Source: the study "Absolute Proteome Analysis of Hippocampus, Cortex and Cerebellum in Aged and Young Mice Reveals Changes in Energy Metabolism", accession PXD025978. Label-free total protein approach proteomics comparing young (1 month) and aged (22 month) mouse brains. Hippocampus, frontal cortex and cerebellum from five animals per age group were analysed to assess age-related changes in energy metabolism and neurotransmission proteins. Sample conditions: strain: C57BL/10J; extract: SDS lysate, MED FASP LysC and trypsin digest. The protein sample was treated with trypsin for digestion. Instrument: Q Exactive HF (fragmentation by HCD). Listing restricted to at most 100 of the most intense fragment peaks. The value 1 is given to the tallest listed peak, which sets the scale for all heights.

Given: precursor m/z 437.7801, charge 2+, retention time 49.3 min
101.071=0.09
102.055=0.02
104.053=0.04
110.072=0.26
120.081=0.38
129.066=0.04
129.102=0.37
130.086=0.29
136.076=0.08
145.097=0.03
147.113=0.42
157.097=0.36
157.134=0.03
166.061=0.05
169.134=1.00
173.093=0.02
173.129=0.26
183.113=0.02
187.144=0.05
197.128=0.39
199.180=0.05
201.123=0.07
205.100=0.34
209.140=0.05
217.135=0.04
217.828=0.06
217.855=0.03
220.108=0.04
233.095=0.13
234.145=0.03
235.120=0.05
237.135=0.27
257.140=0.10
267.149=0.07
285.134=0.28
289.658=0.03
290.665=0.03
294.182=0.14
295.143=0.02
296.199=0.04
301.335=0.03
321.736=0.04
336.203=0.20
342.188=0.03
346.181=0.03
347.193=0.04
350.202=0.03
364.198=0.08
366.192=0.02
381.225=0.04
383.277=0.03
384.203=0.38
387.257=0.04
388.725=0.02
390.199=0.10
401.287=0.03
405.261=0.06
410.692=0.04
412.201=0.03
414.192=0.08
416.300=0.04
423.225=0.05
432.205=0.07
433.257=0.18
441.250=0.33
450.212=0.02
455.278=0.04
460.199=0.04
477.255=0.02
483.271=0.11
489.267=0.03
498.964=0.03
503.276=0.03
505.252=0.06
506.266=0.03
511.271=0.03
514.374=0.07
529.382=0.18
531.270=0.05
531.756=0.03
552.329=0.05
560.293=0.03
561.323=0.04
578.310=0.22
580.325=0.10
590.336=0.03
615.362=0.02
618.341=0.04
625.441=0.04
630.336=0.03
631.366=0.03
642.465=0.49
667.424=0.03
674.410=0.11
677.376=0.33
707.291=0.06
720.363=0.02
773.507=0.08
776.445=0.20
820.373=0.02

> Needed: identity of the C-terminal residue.
That is lysine (K).

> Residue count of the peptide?
Residue count: 7.

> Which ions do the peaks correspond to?
ion	m/z
y1	147.113
y3	416.300
y4	529.382
y5	642.465
y5++	321.736
y6	773.507
y6++	387.257
b2	233.095
b3	346.181
b5	615.362
y1-H2O	129.102
y1-NH3	130.086
y5-NH3	625.441
b4-H2O	441.250
a2	205.100
internal LLR	383.277
immonium M	104.053

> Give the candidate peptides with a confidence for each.
TMLLRIK
Estimated confidence: 95%

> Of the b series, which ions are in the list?
b2, b3 and b5.

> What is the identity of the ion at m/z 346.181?
m/z 346.181 is labelled b3, which refers to the first 3 residues (TML), charge 1+.

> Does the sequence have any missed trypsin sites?
Cleavage did not occur after R5; the total is 1.

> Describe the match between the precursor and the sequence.
Calc. m/z 437.7808, error -1.5 ppm.